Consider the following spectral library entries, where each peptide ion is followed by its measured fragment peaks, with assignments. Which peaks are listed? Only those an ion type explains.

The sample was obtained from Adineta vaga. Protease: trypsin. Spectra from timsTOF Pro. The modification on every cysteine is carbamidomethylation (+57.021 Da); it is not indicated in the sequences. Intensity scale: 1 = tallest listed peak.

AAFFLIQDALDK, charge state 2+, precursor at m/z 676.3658
219.11,0.050 = internal AF;
261.16,0.099 = internal FL;
262.14,0.089 = y2+;
267.15,0.125 = internal FF-CO;
290.15,0.338 = b3+;
295.14,0.051 = internal FF;
315.13,0.043 = internal QDA;
357.18,0.035 = internal IQD;
366.18,0.110 = internal AFF;
375.22,0.115 = y3+;
408.23,0.162 = internal FFL;
409.22,0.177 = a4+;
428.21,0.092 = internal IQDA;
437.22,0.130 = b4+;
446.26,0.154 = y4+;
470.27,0.030 = internal LIQD;
479.27,0.066 = internal AFFL;
521.32,0.040 = internal FFLI;
522.31,0.188 = a5+;
532.29,0.030 = b5-H2O+;
550.30,0.169 = b5+;
561.29,0.300 = y5+;
663.38,0.046 = b6+;
671.33,0.064 = y6-H2O+;
672.33,0.242 = y6-NH3+;
689.35,0.653 = y6+;
802.43,1.000 = y7+;
915.51,0.954 = y8+;
1062.58,0.437 = y9+;
1209.65,0.131 = y10+
Certainty: confident, 99%

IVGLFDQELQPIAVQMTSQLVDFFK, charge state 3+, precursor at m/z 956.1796
270.18,0.177 = b3+;
282.18,0.178 = internal PIA;
294.18,0.149 = y2+;
381.25,0.186 = internal PIAV;
383.27,0.165 = b4+;
441.25,0.142 = y3+;
509.31,0.334 = internal PIAVQ;
520.20,0.150 = internal FDQE;
530.34,0.202 = b5+;
556.28,0.629 = y4+;
608.31,0.159 = y10++;
655.35,0.551 = y5+;
663.33,0.192 = y11-H2O++;
768.43,0.364 = y6+;
862.46,0.339 = y15++;
862.96,0.486 = y15++ 13C;
885.44,0.147 = b8-NH3+;
896.49,0.307 = y7+;
902.46,0.691 = b8+;
983.52,0.445 = y8+;
997.54,0.142 = b9-H2O+;
1015.55,0.649 = b9+;
1084.57,0.769 = y9+;
1125.59,0.154 = b10-H2O+;
1143.60,1.000 = b10+;
1197.61,0.127 = y10-H2O+;
1215.61,0.349 = y10+;
1343.66,0.194 = y11+
Certainty: confident, 99%

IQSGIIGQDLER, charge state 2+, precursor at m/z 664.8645
242.15,0.082 = b2+;
329.18,0.054 = b3+;
368.19,0.042 = b4-H2O+;
371.23,0.071 = internal SGII;
386.21,0.238 = b4+;
417.24,0.107 = y3+;
471.29,0.121 = a5+;
499.29,0.226 = b5+;
532.27,0.058 = y4+;
595.35,0.049 = b6-NH3+;
599.32,0.087 = y11-H2O++;
599.82,0.112 = y11-NH3++;
608.32,0.066 = y11++;
612.38,0.049 = b6+;
655.86,0.051 = precursor-H2O++;
656.34,0.051 = precursor-NH3++;
660.33,0.150 = y5+;
700.33,0.060 = y6-NH3+;
717.35,1.000 = y6+;
830.43,0.866 = y7+;
943.52,0.203 = y8+;
1000.54,0.357 = y9+;
1069.56,0.053 = y10-H2O+;
1087.57,0.885 = y10+;
1198.62,0.032 = y11-NH3+
Certainty: confident, 99%

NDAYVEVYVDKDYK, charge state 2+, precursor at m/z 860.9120
230.08,0.100 = b2+;
263.14,0.086 = internal YV;
284.09,0.148 = b3-NH3+;
301.11,0.762 = b3+;
310.18,0.321 = y2+;
392.18,0.254 = internal YVE;
447.15,0.137 = b4-NH3+;
464.18,1.000 = b4+;
506.26,0.084 = y8-H2O++;
545.24,0.079 = b5-H2O+;
546.22,0.090 = b5-NH3+;
553.30,0.377 = y4+;
563.25,0.292 = b5+;
629.32,0.108 = y10++;
664.30,0.109 = a6+;
668.33,0.300 = y5+;
675.26,0.164 = b6-NH3+;
692.29,0.336 = b6+;
746.37,0.202 = y12++;
763.36,0.096 = a7+;
767.39,0.427 = y6+;
791.36,0.170 = b7+;
795.37,0.094 = y13-NH3++;
803.89,0.125 = y13++;
851.91,0.107 = precursor-H2O++;
930.46,0.725 = y7+;
1029.53,0.628 = y8+;
1053.49,0.088 = b9+;
1158.57,0.538 = y9+;
1257.64,0.566 = y10+;
1420.70,0.242 = y11+
Certainty: confident, 99%

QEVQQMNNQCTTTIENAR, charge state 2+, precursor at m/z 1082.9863
357.18,0.372 = b3+;
360.19,0.088 = y3+;
457.24,0.472 = a4+;
485.24,0.224 = b4+;
489.25,1.000 = y4+;
595.29,0.220 = b5-H2O+;
602.32,0.196 = y5+;
613.30,0.196 = b5+;
703.39,0.448 = y6+;
727.30,0.540 = b6-NH3+;
744.33,0.200 = b6+;
804.42,0.692 = y7+;
895.89,0.340 = y15-H2O++;
1048.47,0.232 = y9-NH3+;
1074.49,0.668 = precursor-NH3++;
1421.65,0.104 = y12+;
1462.60,0.080 = b12+;
1676.73,0.232 = b14+
Certainty: confident, 99%